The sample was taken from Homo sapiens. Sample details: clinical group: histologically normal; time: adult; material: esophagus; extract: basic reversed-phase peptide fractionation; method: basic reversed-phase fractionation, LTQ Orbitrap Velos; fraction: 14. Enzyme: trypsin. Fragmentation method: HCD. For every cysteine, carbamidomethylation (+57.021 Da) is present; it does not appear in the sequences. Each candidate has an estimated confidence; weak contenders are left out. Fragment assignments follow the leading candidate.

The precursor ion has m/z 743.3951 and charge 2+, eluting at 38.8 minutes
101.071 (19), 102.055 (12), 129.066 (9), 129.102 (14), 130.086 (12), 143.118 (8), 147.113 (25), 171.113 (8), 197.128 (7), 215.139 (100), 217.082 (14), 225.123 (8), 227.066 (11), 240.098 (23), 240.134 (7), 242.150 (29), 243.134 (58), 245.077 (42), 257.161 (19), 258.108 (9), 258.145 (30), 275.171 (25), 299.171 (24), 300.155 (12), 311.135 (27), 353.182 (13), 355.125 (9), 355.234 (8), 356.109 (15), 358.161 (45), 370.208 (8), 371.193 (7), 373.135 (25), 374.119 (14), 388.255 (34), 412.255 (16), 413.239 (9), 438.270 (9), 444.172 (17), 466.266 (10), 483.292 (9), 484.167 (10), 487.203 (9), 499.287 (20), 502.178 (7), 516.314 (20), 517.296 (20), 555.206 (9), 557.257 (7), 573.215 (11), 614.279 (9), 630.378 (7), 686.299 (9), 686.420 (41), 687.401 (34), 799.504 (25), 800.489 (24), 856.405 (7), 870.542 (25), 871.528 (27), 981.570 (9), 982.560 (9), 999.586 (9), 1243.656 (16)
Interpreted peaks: Q immonium at 101.071, E immonium at 102.055, y1-H2O at 129.102, y1-NH3 at 130.086, LG-CO internal at 143.118, y1 at 147.113, LG internal at 171.113, a2 at 215.139, ED-CO internal at 217.082, b2-H2O at 225.123, ED-H2O internal at 227.066, EQ-H2O internal at 240.098, LQ internal at 242.150, b2 at 243.134, ED internal at 245.077, y2-H2O at 257.161, EQ internal at 258.108, y2-NH3 at 258.145, y2 at 275.171, GIQ(+0.98) internal at 300.155, DEQ-H2O internal at 355.125, ALGI internal at 355.234, EDE-H2O internal at 356.109, b3 at 358.161, QALG internal at 370.208, Q(+0.98)LQ internal at 371.193, DEQ internal at 373.135, EDE internal at 374.119, y3 at 388.255, LGIQ(+0.98) internal at 413.239, DEQA internal at 444.172, b4 at 487.203, y4-H2O at 499.287, EDEQ internal at 502.178, y4 at 517.296, y5 at 630.378, b6 at 686.299, y6 at 687.401, y7 at 800.489, b8 at 856.405, y8 at 871.528, y9-NH3 at 982.560, y9 at 999.586, y11 at 1243.656
Likeliest peptide: IEDEQALGIQ(+0.98)LQK
Estimated probability: 98%
Molecular formula: C64H108N16O24 | Intensity explained: 75% | Organism: Homo sapiens | Neutral mass: 1484.776 Da | Stretches of unproven order: I1-E2